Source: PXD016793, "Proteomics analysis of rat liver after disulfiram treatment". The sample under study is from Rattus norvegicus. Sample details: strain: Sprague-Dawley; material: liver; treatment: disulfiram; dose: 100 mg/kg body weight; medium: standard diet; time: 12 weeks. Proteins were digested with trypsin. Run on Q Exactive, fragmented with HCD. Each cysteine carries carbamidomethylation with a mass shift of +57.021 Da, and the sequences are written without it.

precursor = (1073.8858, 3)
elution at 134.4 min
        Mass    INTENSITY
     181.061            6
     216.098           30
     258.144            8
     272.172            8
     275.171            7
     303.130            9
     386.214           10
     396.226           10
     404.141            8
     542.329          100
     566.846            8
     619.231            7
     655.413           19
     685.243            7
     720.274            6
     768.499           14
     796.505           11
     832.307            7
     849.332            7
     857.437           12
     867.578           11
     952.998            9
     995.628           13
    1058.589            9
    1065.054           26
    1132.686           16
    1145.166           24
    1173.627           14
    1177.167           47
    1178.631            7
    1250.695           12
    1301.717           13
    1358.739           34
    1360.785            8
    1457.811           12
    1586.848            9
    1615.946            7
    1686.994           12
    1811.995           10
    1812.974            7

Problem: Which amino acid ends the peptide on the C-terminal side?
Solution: It is lysine (K).

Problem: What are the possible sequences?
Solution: SQSSNDTFPTAM(+15.99)HIAAALEVHQVLLPGLQK
Confidence in the match: 0.99

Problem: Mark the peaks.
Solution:
542.329: y5
1177.167: y22²⁺
1358.739: y25²⁺
216.098: b2
655.413: y6
1132.686: y10
768.499: y7
995.628: y9
1250.695: y23²⁺
1686.994: y16
867.578: y8
396.226: int(PGLQ)
303.130: b3
258.144: y2-NH3
404.141: int(SSND)
566.846: y10²⁺
1360.785: y12
275.171: y2
619.231: b6
849.332: b8-H2O
1615.946: y15
720.274: b7
Looks chimeric with: EIGNFEVGKDFDALLINPR, 2+, precursor 1074.06. Ions: y2 272.172, y3 386.214, y7 796.505, y10 1173.627, y11 1301.717, y13 1457.811, y14 1586.848